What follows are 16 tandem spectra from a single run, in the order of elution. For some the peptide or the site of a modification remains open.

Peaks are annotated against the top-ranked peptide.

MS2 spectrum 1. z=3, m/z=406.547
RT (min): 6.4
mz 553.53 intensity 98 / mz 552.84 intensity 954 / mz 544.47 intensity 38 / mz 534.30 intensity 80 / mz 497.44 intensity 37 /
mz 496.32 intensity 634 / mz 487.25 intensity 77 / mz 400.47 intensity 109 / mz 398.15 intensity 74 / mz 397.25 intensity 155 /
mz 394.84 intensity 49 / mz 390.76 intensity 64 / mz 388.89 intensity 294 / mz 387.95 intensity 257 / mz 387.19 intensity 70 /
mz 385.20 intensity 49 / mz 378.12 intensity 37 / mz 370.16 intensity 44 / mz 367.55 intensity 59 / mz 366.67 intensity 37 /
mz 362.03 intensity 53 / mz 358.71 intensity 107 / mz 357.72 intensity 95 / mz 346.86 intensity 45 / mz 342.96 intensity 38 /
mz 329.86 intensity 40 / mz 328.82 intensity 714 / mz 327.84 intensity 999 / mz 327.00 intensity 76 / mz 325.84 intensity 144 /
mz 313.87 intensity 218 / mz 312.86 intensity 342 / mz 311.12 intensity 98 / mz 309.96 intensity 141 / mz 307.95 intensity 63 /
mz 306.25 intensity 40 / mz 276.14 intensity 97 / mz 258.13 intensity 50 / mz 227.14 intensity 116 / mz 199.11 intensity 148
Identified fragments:
- 276.14: y2
- 534.30: y4
- 496.32: y8(2+)
- 552.84: y9(2+)
- 227.14: b2
- 258.13: y2-H2O
- 387.19: y3-H2O
- 199.11: a2
Ranked matches:
1. ILKEEAEEEK | 75%

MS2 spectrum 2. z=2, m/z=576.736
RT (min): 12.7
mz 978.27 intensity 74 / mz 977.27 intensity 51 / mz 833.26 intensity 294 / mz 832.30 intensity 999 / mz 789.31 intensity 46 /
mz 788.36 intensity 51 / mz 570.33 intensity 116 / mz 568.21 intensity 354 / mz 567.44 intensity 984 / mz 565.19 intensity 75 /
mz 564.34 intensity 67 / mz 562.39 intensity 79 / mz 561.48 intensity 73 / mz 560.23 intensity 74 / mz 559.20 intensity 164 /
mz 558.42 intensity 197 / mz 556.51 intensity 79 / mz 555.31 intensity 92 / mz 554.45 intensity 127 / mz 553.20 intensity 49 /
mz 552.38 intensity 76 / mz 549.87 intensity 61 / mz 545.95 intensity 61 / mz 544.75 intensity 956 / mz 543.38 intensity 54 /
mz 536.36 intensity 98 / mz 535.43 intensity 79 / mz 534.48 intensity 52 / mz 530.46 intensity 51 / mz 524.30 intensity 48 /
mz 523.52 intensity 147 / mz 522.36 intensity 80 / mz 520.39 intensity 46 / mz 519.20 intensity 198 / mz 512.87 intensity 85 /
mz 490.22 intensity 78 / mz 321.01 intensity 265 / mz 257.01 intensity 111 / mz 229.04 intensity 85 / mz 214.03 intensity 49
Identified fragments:
- 519.20: y5
- 832.30: y8
- 490.22: y9(2+)
- 321.01: b2
- 978.27: b9
- 567.44: p-H2O(2+)
- 520.39: y5+i
- 833.26: y8+i
Ranked matches:
1. [+42.0106]-MM[+15.9949]PSESGAER | 70%
2. [+42.0106]-M[+15.9949]MPSESGAER | 20%

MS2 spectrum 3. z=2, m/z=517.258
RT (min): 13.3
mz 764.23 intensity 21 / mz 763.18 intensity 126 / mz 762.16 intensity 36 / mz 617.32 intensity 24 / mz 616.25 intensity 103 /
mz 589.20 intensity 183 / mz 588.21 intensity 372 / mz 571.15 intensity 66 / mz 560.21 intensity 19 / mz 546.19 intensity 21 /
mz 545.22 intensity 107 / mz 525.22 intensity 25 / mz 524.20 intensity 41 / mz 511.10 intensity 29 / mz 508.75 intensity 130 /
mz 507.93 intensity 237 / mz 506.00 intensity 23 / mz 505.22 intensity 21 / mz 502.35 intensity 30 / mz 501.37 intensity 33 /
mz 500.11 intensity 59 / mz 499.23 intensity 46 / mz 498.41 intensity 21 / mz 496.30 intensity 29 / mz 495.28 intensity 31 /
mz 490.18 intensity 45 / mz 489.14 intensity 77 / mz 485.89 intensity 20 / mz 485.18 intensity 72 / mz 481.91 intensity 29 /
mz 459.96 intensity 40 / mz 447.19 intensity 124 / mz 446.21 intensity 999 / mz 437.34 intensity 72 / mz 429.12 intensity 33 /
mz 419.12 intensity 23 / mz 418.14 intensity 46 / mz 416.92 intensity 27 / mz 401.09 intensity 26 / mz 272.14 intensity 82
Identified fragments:
- 446.21: y4
- 545.22: y5
- 616.25: y6
- 763.18: y7
- 418.14: b4
- 489.14: b5
- 588.21: b6
- 429.12: y4-NH3
- 401.09: b4-NH3
- 571.15: b6-NH3
- 560.21: a6
- 447.19: y4+i
- 546.19: y5+i
- 589.20: b6+i
- 617.32: y6+i
- 764.23: y7+i
Ranked matches:
1. AAQM[+15.9949]AVPSSR | 99%

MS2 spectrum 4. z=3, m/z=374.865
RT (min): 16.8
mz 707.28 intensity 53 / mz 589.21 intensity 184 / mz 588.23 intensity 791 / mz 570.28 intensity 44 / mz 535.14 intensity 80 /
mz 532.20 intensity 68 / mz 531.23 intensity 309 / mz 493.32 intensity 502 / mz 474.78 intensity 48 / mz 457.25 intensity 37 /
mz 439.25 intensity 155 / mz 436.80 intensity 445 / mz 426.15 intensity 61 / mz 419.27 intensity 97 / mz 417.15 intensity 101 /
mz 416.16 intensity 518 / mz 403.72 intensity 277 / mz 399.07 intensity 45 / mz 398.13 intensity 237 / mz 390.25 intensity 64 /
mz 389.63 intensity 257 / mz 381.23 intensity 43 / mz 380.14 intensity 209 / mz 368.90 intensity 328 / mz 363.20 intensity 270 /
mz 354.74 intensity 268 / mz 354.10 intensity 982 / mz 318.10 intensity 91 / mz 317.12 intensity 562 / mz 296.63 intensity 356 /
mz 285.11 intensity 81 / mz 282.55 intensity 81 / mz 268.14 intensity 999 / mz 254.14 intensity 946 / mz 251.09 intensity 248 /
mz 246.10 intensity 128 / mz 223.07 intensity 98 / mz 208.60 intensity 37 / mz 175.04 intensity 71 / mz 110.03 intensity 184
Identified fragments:
- 175.04: y1
- 246.10: y2
- 317.12: y3
- 416.16: y4
- 208.60: y4(2+)
- 531.23: y5
- 588.23: y6
- 363.20: y7(2+)
- 436.80: y8(2+)
- 493.32: y9(2+)
- 251.09: b2
- 398.13: b3
- 535.14: b4
- 268.14: b4(2+)
- 296.63: b5(2+)
- 707.28: b6
- 354.10: b6(2+)
- 403.72: b7(2+)
- 439.25: b8(2+)
- 474.78: b9(2+)
- 570.28: y6-H2O
- 380.14: b3-H2O
- 223.07: a2
- 368.90: p-H2O(3+)
- 110.03: imm(H)
- 381.23: b3-H2O+i
- 399.07: b3+i
- 417.15: y4+i
- 532.20: y5+i
- 589.21: y6+i
Ranked matches:
1. HLFHGDVAAR | 99%

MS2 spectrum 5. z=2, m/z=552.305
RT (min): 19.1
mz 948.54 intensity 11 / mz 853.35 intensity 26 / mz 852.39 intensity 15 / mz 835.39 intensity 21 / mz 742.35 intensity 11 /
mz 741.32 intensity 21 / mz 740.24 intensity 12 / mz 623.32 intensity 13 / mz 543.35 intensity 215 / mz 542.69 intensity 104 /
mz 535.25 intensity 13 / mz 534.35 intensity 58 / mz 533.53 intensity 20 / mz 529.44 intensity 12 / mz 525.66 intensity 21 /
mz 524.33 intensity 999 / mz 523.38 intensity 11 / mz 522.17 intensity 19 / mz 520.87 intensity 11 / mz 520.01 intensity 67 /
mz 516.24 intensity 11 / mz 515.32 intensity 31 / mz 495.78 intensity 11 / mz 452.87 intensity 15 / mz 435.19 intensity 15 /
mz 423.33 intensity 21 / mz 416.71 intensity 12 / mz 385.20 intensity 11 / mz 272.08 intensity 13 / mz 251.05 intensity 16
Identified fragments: none
Ranked matches: unknown

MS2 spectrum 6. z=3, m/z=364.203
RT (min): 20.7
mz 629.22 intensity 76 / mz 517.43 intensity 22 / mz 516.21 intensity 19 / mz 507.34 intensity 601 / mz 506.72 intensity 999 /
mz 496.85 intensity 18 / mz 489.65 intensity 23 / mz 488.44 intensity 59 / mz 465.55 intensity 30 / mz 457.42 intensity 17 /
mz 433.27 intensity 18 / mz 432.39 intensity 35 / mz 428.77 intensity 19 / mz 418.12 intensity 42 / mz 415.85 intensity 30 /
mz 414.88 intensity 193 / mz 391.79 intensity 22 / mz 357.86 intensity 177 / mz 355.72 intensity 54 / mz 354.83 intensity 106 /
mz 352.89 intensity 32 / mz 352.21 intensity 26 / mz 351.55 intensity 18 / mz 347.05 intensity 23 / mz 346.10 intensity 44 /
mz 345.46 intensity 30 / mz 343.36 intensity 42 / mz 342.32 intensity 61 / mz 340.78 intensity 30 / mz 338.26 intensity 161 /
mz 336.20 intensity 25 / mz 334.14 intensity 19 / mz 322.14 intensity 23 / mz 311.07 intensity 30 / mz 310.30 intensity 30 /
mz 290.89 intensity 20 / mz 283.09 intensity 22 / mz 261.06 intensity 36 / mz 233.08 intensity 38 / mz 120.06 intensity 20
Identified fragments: none
Ranked matches: unassigned

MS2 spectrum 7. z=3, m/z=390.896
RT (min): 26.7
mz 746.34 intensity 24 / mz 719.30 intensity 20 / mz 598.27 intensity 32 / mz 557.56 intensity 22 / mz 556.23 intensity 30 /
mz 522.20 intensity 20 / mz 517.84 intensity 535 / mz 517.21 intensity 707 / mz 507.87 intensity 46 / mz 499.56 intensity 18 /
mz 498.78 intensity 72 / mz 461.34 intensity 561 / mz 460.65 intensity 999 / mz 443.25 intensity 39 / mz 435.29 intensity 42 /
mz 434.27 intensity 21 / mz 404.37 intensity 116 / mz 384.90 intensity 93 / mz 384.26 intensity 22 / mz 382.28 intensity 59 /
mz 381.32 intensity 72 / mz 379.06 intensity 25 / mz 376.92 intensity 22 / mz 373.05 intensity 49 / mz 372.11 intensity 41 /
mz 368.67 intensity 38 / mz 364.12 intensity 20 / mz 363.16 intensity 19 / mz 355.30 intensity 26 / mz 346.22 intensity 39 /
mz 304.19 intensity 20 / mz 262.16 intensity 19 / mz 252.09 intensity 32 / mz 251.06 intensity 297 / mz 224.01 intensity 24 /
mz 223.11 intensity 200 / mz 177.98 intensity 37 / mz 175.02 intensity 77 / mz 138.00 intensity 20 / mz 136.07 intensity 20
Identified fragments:
- 175.02: y1
- 522.20: y4
- 404.37: y7(2+)
- 460.65: y8(2+)
- 517.21: y9(2+)
- 251.06: b2
- 364.12: b3
- 498.78: b9(2+)
- 346.22: b3-H2O
- 443.25: b4-H2O
- 223.11: a2
Ranked matches:
1. HLIPTSHPIR | 95%

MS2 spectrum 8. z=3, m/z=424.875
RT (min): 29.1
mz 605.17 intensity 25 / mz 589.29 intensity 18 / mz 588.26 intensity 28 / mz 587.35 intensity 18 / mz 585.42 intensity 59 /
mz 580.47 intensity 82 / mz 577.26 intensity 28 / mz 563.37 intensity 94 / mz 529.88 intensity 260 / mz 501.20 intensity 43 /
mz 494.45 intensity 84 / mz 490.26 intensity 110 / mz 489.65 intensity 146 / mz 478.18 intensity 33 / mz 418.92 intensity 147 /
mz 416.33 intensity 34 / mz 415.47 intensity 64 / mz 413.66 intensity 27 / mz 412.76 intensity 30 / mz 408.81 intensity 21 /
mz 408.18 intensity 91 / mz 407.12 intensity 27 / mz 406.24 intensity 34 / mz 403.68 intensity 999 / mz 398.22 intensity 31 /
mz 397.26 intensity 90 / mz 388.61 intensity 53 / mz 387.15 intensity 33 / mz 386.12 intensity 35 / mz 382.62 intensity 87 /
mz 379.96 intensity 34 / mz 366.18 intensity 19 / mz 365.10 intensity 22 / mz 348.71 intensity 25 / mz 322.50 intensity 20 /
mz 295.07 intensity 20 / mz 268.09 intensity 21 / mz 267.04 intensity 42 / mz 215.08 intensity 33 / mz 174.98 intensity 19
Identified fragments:
- 365.10: y3
- 478.18: y4
- 577.26: y5
- 408.18: y7(2+)
- 489.65: y8(2+)
- 563.37: y9(2+)
- 295.07: b2
- 418.92: p-H2O(3+)
Ranked matches:
1. M[+15.9949]FYTHVLMSK | 98%

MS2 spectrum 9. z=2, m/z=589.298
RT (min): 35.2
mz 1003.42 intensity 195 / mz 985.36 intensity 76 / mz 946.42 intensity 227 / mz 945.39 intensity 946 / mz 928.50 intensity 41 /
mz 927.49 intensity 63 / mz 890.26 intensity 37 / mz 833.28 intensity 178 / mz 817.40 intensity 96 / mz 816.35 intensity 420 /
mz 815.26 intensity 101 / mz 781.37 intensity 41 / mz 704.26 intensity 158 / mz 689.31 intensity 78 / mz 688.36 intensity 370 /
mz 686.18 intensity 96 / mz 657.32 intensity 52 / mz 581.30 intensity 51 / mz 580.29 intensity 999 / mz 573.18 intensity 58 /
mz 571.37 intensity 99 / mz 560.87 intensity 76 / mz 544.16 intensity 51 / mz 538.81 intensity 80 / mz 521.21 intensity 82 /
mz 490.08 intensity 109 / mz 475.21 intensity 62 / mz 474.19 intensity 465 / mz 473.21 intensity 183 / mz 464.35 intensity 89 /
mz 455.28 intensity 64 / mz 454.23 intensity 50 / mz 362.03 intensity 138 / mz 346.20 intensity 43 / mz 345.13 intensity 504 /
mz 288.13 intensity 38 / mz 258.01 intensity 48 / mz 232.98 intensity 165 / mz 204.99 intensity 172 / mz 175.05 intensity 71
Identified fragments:
- 175.05: y1
- 288.13: y2
- 345.13: y3
- 474.19: y4
- 688.36: y6
- 816.35: y7
- 945.39: y8
- 538.81: y9(2+)
- 232.98: b2
- 362.03: b3
- 490.08: b4
- 704.26: b6
- 833.28: b7
- 890.26: b8
- 1003.42: b9
- 927.49: y8-H2O
- 464.35: y8-H2O(2+)
- 573.18: b5-H2O
- 686.18: b6-H2O
- 815.26: b7-H2O
- 985.36: b9-H2O
- 204.99: a2
- 473.21: y8(2+) or b4-NH3
- 580.29: p-H2O(2+)
- 475.21: y4+i
- 689.31: y6+i
- 817.40: y7+i
- 928.50: y8-H2O+i
- 946.42: y8+i
Ranked matches:
1. TMEQTLEGLR | 99%

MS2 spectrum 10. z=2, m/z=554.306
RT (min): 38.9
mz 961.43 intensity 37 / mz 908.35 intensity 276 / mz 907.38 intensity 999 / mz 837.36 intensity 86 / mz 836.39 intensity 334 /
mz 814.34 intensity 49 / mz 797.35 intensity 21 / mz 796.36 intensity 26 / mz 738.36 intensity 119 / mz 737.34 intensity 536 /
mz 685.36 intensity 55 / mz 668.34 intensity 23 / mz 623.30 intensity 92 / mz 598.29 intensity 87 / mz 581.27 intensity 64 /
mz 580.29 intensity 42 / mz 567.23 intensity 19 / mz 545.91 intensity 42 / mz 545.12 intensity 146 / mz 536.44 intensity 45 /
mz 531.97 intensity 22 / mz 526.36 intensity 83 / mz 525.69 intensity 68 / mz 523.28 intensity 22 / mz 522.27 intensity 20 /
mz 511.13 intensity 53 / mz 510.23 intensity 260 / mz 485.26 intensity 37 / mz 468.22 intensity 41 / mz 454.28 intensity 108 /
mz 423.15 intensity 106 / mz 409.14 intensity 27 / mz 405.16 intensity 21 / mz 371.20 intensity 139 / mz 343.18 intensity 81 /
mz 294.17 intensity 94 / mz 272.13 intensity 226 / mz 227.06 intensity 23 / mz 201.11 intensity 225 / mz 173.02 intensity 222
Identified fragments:
- 294.17: y2
- 423.15: y3
- 510.23: y4
- 623.30: y5
- 737.34: y6
- 836.39: y7
- 907.38: y8
- 454.28: y8(2+)
- 201.11: b2
- 272.13: b3
- 371.20: b4
- 485.26: b5
- 598.29: b6
- 685.36: b7
- 814.34: b8
- 961.43: b9
- 405.16: y3-H2O
- 468.22: b5-NH3
- 580.29: b6-H2O
- 581.27: b6-NH3
- 668.34: b7-NH3
- 796.36: b8-H2O
- 173.02: a2
- 343.18: a4
- 545.12: p-H2O(2+)
- 511.13: y4+i
- 738.36: y6+i
- 837.36: y7+i
- 908.35: y8+i
Ranked matches:
1. SLAVNISEFK | 99%

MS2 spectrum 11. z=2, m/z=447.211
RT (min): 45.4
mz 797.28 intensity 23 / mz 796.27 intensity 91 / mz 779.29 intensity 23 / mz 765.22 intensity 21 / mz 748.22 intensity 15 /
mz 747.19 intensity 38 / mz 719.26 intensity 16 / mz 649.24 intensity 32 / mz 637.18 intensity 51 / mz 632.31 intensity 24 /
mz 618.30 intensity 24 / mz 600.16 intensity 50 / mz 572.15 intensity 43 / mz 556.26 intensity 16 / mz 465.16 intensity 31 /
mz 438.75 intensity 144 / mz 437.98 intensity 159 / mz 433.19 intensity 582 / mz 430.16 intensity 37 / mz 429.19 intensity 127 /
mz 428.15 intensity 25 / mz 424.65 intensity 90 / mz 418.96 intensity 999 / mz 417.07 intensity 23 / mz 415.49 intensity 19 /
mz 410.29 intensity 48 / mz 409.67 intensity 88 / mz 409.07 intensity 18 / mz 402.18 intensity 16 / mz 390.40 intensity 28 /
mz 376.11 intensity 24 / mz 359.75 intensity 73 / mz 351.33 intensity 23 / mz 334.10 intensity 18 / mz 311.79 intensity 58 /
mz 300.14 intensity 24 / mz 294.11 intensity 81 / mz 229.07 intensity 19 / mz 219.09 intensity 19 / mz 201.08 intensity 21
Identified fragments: none
Ranked matches: unidentified

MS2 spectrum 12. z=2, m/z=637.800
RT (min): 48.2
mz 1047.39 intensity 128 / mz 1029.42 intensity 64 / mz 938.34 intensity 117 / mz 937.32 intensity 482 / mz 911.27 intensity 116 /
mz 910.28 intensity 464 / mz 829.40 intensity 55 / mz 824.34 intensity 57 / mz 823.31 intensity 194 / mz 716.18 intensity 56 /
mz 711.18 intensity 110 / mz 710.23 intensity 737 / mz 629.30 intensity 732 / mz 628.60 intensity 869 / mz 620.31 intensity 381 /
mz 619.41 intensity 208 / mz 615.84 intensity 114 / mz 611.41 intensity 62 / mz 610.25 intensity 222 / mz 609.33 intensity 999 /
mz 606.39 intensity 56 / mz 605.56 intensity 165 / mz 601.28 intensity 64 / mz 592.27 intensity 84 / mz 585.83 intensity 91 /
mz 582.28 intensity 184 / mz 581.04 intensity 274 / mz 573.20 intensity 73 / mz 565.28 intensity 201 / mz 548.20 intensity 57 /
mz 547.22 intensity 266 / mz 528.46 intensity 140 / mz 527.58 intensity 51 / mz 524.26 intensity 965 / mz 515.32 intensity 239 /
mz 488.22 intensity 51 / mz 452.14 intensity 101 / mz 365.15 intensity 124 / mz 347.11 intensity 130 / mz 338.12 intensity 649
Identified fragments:
- 338.12: y2
- 710.23: y5
- 823.31: y6
- 910.28: y7
- 1047.39: y8
- 524.26: y8(2+)
- 581.04: y9(2+)
- 365.15: b3
- 452.14: b4
- 565.28: b5
- 937.32: b8
- 1029.42: y8-H2O
- 515.32: y8-H2O(2+)
- 347.11: b3-H2O
- 547.22: b5-H2O
- 628.60: p-H2O(2+)
- 711.18: y5+i
- 824.34: y6+i
- 911.27: y7+i
- 938.34: b8+i
Ranked matches:
1. NIHSLPC[+57.0215]DYR | 99%

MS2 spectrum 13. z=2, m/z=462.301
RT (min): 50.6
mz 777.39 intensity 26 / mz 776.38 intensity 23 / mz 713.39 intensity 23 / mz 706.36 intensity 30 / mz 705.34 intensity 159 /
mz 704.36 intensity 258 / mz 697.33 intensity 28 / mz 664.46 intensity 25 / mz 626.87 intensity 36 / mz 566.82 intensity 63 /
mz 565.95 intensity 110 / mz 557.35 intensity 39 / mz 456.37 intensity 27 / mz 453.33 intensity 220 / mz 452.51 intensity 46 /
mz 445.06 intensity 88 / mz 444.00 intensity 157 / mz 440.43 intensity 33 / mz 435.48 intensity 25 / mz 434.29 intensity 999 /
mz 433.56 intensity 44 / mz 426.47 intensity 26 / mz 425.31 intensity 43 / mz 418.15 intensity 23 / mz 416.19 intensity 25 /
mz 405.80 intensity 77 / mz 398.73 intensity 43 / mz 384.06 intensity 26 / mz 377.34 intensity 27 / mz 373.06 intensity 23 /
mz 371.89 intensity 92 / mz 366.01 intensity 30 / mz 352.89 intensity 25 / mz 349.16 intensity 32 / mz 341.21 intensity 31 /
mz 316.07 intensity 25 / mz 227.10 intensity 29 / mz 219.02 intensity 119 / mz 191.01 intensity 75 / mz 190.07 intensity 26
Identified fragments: none
Ranked matches: no peptide assigned

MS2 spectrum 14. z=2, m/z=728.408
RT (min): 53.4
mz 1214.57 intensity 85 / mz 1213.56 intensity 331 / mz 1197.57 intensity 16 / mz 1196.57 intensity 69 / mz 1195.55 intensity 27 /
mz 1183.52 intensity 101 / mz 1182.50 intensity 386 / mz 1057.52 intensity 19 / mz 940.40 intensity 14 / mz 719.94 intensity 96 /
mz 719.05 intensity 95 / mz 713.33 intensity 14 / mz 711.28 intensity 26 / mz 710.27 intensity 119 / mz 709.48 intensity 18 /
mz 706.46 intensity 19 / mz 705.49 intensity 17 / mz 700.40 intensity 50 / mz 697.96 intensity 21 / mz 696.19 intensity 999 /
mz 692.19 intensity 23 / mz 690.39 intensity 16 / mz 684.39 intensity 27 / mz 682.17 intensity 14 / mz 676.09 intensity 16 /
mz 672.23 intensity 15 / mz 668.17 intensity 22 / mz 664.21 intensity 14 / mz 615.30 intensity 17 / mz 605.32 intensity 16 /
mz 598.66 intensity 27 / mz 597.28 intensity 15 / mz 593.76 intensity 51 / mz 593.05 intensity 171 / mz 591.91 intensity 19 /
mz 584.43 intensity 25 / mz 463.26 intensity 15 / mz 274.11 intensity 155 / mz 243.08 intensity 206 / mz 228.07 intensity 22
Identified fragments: none
Ranked matches: unidentified

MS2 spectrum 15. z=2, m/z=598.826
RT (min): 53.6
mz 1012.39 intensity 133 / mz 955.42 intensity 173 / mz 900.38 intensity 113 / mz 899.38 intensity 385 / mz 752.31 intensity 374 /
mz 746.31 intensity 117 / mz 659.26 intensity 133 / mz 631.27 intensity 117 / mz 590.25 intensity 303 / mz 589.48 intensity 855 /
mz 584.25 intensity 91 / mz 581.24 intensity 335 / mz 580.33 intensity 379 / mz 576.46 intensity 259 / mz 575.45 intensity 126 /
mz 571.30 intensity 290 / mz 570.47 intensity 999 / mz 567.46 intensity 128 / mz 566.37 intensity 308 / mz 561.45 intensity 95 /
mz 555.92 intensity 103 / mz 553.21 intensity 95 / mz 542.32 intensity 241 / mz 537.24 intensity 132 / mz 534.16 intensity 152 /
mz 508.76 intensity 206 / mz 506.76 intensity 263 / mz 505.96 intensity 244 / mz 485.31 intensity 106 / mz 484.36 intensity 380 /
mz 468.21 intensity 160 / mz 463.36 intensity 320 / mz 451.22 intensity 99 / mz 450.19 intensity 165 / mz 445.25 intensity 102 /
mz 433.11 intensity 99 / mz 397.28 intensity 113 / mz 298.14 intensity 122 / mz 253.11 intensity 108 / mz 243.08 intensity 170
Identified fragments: none
Ranked matches: no confident match

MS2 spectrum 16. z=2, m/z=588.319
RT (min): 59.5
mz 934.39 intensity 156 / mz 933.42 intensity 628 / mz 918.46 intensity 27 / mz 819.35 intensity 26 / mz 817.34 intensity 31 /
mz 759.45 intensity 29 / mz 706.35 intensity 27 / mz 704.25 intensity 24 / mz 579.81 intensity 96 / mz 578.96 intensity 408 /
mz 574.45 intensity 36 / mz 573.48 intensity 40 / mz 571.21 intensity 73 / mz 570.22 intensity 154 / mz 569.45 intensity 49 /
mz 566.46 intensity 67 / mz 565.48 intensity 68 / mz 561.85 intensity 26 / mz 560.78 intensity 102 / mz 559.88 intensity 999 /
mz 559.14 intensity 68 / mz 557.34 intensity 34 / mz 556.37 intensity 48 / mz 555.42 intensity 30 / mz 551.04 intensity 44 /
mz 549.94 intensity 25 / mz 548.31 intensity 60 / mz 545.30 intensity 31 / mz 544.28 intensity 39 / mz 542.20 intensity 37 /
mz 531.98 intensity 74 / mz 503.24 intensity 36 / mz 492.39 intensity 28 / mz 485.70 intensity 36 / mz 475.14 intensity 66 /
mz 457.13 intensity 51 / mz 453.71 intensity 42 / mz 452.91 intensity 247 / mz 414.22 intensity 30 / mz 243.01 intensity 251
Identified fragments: none
Ranked matches: no peptide assigned

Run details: Experimental condition: run type: standard; material: synthetic tryptic peptide pool. Measured on Orbitrap Fusion ETD (CID). Fragment tolerance: 0.5 m/z. These are synthetic peptides, not a digest.